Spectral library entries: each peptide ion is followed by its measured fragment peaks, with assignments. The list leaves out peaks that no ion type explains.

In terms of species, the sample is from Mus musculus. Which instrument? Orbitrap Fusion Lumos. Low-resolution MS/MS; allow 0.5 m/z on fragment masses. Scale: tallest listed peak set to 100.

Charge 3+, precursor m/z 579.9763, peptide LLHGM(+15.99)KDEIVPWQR
175.08 17 y1
199.16 13 a2
293.85 25 y4^2
303.14 7 y2
364.18 14 b3
406.44 9 b7^2
489.14 20 y3
569.17 10 y4-NH3
586.24 100 y4
587.26 38 y4 M+1
685.31 21 y5
686.32 8 y5 M+1
798.49 7 y6
927.37 7 y7
940.28 6 b8
1042.46 7 y8
Probability: 0.99